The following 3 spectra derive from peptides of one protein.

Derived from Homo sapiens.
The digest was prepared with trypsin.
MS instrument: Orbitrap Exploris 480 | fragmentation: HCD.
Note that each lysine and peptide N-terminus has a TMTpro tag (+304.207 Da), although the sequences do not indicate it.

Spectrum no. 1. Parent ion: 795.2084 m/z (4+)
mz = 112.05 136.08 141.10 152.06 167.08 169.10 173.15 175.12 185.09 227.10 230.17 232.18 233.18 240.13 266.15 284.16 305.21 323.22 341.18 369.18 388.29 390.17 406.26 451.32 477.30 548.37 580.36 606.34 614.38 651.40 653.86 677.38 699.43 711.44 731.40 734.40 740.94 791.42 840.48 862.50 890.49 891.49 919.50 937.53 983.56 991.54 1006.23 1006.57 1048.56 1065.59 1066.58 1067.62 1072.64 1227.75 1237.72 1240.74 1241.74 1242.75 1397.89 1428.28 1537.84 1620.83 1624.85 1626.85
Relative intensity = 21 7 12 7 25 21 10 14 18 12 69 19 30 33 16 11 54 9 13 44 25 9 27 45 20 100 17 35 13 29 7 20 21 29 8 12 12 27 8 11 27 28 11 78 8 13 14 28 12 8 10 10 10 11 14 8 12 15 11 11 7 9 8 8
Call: TAEAGGVTGKGQDGIGSKAEK
Certainty: confident, 99%
Peak labels: {"tag ion": 305.21, "b1+": 406.26, "y1+": 451.32, "b2+": 477.30, "y2+": 580.36, "b3+": 606.34, "y6++": 614.38, "y3+": 651.40, "b4+": 677.38, "y8++": 699.43, "b5+": 734.40, "b10++": 740.94, "b6+": 791.42, "y11-H2O++": 840.48, "a7+": 862.50, "b7+": 890.49, "b7+ M+1": 891.49, "b14++": 919.50, "b8+": 991.54, "b9+": 1048.56, "y6+": 1227.75}

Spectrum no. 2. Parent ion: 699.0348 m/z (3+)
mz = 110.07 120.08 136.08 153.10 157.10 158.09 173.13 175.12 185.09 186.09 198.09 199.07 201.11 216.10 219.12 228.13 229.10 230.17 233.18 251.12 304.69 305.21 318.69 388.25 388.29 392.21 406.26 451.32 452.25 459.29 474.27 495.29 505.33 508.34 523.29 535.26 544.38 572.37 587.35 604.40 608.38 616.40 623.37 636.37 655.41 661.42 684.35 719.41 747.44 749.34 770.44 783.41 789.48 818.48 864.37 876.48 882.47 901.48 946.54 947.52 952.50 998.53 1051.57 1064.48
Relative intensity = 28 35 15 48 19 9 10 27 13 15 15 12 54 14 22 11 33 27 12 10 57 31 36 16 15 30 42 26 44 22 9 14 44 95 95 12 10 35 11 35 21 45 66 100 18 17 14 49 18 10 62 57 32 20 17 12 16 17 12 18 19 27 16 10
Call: M[+15.9949]AIM[+15.9949]VQSPMFDGK
Certainty: confident, 99%
Peak labels: {"Imm-F": 120.08, "tag ion": 305.21, "y1+": 451.32, "b1+": 452.25, "b2-CH4SO+": 459.29, "a2+": 495.29, "y2+": 508.34, "b2+": 523.29, "b3-CH4SO+": 572.37, "a3+": 608.38, "y3+": 623.37, "b3+": 636.37, "b4-CH4SO+": 719.41, "y4+": 770.44, "b4+": 783.41, "b5-CH4SO+": 818.48, "b5+": 882.47, "y5+": 901.48, "b6-CH4SO+": 946.54, "y6+": 998.53}

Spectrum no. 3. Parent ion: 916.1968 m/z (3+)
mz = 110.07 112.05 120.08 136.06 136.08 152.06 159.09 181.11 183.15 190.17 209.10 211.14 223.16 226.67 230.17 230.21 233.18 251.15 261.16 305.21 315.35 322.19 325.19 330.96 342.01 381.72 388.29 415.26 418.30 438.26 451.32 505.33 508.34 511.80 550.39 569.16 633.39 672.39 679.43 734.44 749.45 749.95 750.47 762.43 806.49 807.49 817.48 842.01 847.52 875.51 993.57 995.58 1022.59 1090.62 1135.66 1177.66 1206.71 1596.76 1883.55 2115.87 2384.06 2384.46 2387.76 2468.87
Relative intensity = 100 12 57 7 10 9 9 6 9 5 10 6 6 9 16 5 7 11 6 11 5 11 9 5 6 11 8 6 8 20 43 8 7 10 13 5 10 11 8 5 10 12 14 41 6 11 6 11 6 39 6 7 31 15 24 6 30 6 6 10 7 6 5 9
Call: SLQELFLAHILSPWGAEVK
Certainty: confident, 99%
Peak labels: {"Imm-H": 110.07, "Imm-F": 120.08, "Imm-W": 159.09, "int AH-CO": 181.11, "int AH": 209.10, "int HI-CO": 223.16, "int HI": 251.15, "int LF": 261.16, "tag ion": 305.21, "int LAH": 322.19, "y1+": 451.32, "b2+": 505.33, "y2+": 550.39, "b3+": 633.39, "b9++": 672.39, "y3+": 679.43, "a4+": 734.44, "y4+": 750.47, "b4+": 762.43, "y5+": 807.49, "a5+": 847.52, "b5+": 875.51, "y6+": 993.57, "b6+": 1022.59, "y7+": 1090.62, "b7+": 1135.66, "y8+": 1177.66, "b8+": 1206.71}

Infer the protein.
Poly [ADP-ribose] polymerase 1 (PARP1, P09874).

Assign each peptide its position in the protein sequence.
MAIMVQSPMFDGK (35-47), TAEAGGVTGKGQDGIGSKAEK (88-108), SLQELFLAHILSPWGAEVK (468-486).

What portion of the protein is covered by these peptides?
Out of 1014 residues, 53; that is 5%.